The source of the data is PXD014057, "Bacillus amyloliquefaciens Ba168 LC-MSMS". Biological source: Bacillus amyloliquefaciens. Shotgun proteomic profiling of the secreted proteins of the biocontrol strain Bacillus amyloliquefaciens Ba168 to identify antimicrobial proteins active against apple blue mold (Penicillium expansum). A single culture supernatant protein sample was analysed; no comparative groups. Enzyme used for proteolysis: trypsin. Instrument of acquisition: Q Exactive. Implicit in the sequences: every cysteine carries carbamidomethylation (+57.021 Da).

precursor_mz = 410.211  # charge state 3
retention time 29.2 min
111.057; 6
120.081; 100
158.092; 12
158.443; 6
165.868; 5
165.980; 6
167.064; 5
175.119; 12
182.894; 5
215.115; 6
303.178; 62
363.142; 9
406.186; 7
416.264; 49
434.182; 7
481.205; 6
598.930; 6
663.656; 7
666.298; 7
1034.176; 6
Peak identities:
175.119  y1
303.178  y3
416.264  y4
666.298  b7
158.092  y1-NH3
363.142  b3-NH3
434.182  b4-NH3
215.115  a2
120.081  imm(F)
Best match: QNHAASGFLAGR (0.90)
Mods: none
Calculated monoisotopic mass: 1227.6109 Da
Backbone bonds with an ion: 4 of 11
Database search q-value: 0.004
Source protein: PQQ-binding-like beta-propeller repeat protein (PV946_07980, A0AAP4DIN9)
Protein positions: 42-53
Protein's organism: Bacillus amyloliquefaciens
Precursor neutral mass: 1227.611 Da